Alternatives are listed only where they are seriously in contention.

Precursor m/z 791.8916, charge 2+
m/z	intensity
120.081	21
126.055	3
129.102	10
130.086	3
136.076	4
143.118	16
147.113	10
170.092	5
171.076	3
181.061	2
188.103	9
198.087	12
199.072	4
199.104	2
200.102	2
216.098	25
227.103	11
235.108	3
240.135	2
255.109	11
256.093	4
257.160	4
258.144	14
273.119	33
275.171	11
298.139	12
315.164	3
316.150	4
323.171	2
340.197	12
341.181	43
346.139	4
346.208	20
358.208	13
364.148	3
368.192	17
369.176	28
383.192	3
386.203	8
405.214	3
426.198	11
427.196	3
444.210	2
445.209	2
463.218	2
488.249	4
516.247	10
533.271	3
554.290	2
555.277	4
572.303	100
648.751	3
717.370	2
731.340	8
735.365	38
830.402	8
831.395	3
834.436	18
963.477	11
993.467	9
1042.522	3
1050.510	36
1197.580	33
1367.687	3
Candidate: QSGIFSEVYPEAQK
Posterior probability: 99%
Other possibilities: -
Molecular formula: C71H107N17O24 | Theoretical neutral mass: 1581.7675 Da | Precursor mass error: +0.7 ppm | Backbone bonds with an ion: 11 of 13 | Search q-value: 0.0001 | Protein's organism: Helicobacter pylori | Neutral mass: 1581.769 Da | Order taken from the database: Q1-S2, P10-E11
Labelled peaks:
m/z 120.081: imm F
m/z 129.102: y1-H2O
m/z 130.086: y1-NH3
m/z 136.076: imm Y
m/z 147.113: y1
m/z 188.103: a2
m/z 198.087: b2-H2O
m/z 199.072: b2-NH3
m/z 200.102: internal AQ
m/z 216.098: b2
m/z 227.103: internal PE
m/z 235.108: internal FS
m/z 255.109: b3-H2O
m/z 256.093: b3-NH3
m/z 257.160: y2-H2O
m/z 258.144: y2-NH3
m/z 273.119: b3
m/z 275.171: y2
m/z 298.139: internal PEA
m/z 316.150: internal SEV
m/z 346.139: internal FSE-H2O
m/z 346.208: y3
m/z 358.208: a4
m/z 364.148: internal FSE
m/z 368.192: b4-H2O
m/z 369.176: b4-NH3
m/z 386.203: b4
m/z 405.214: internal SGIF
m/z 426.198: internal PEAQ
m/z 463.218: internal FSEV
m/z 516.247: b5-NH3
m/z 533.271: b5
m/z 554.290: y5-H2O
m/z 555.277: y5-NH3
m/z 572.303: y5
m/z 731.340: b7-H2O
m/z 735.365: y6
m/z 830.402: b8-H2O
m/z 831.395: b8-NH3
m/z 834.436: y7
m/z 963.477: y8
m/z 993.467: b9-H2O
m/z 1050.510: y9
m/z 1197.580: y10
m/z 1367.687: y12

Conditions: Experimental condition: organism: Helicobacter pylori. Protein digestion was performed with trypsin.